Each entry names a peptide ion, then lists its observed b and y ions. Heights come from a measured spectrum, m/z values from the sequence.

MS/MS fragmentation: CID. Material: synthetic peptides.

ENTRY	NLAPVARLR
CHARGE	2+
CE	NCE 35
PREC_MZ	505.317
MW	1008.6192
Peak	peak_mz	Relative intensity [%]	ion
1	175.119	14	y1
2	228.134	52	b2
3	258.174	1	y4(2+)
4	288.203	6	y2
5	299.171	33	b3
6	307.708	1	y5(2+)
7	356.235	95	y6(2+)
8	361.719	1	b7(2+)
9	391.753	73	y7(2+)
10	396.224	2	b4
11	418.261	1	b8(2+)
12	444.304	3	y3
13	448.295	14	y8(2+)
14	515.341	6	y4
15	566.330	1	b6
16	614.410	4	y5
17	711.462	100	y6
18	722.431	11	b7
19	782.500	21	y7
20	835.515	16	b8
21	895.584	1	y8

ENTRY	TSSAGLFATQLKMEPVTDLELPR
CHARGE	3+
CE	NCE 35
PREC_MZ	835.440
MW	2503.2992
Peak	peak_mz	Relative intensity [%]	ion
1	272.172	9	y2
2	276.119	1	b3
3	314.195	1	y5(2+)
4	347.156	5	b4
5	385.256	13	y3
6	404.178	2	b5
7	422.232	3	y7(2+)
8	514.298	19	y4
9	517.262	6	b6
10	520.293	41	y9(2+)
11	603.330	9	b12(2+)
12	627.382	17	y5
13	650.334	8	y11(2+)
14	664.330	14	b7
15	714.382	27	y12(2+)
16	733.371	63	b14(2+)
17	742.409	28	y6
18	770.924	24	y13(2+)
19	843.457	36	y7
20	881.956	44	b17(2+)
21	885.477	25	y15(2+)
22	920.995	34	y16(2+)
23	939.469	37	b18(2+)
24	942.525	24	y8
25	964.473	11	b10
26	994.530	73	y17(2+)
27	1039.578	100	y9
28	1060.533	15	b20(2+)
29	1077.557	21	b11
30	1079.583	37	y19(2+)
31	1115.101	18	y20(2+)
32	1117.075	20	b21(2+)
33	1158.617	40	y21(2+)
34	1165.601	15	b22(2+)
35	1168.621	8	y10
36	1202.133	3	y22(2+)
37	1205.652	3	b12
38	1299.661	12	y11
39	1465.736	29	b14
40	1562.788	1	b15
41	1762.904	1	b17
42	1769.947	1	y15

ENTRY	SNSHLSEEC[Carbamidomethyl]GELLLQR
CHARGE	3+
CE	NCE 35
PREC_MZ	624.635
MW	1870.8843
Peak	peak_mz	Relative intensity [%]	ion
1	175.119	1	y1
2	202.082	1	b2
3	208.634	1	y3(2+)
4	265.176	1	y4(2+)
5	289.114	1	b3
6	303.178	26	y2
7	321.719	4	y5(2+)
8	378.170	1	b7(2+)
9	386.240	2	y6(2+)
10	414.751	5	y7(2+)
11	416.262	88	y3
12	426.173	1	b4
13	442.691	4	b8(2+)
14	494.766	11	y8(2+)
15	522.706	26	b9(2+)
16	529.346	62	y4
17	539.257	4	b5
18	551.217	8	b10(2+)
19	559.287	5	y9(2+)
20	615.738	67	b11(2+)
21	642.430	41	y5
22	667.324	3	y11(2+)
23	672.280	88	b12(2+)
24	723.867	2	y12(2+)
25	728.822	100	b13(2+)
26	755.332	6	b7
27	771.472	9	y6
28	785.364	47	b14(2+)
29	792.396	1	y13(2+)
30	828.494	18	y7
31	835.912	2	y14(2+)
32	849.394	17	b15(2+)
33	884.374	9	b8
34	988.524	4	y8
35	1044.405	4	b9
36	1101.427	2	b10
37	1117.567	1	y9
38	1230.469	5	b11
39	1343.553	1	b12

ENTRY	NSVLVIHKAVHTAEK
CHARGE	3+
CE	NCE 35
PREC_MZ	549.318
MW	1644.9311
Peak	peak_mz	Relative intensity [%]	ion
1	174.100	4	y3(2+)
2	202.082	10	b2
3	276.155	1	y2
4	293.153	2	y5(2+)
5	301.151	16	b3
6	342.687	1	y6(2+)
7	347.193	2	y3
8	378.206	2	y7(2+)
9	382.227	1	b7(2+)
10	414.235	8	b4
11	442.253	5	y8(2+)
12	446.274	1	b8(2+)
13	448.240	3	y4
14	510.783	5	y9(2+)
15	531.327	36	b10(2+)
16	567.325	21	y10(2+)
17	585.299	7	y5
18	599.856	3	b11(2+)
19	616.859	37	y11(2+)
20	626.387	3	b6
21	650.380	1	b12(2+)
22	673.401	100	y12(2+)
23	684.367	19	y6
24	722.935	90	y13(2+)
25	750.420	14	b14(2+)
26	755.405	9	y7
27	763.446	4	b7
28	766.451	26	y14(2+)
29	883.500	1	y8
30	891.541	1	b8
31	1020.559	1	y9
32	1061.647	1	b10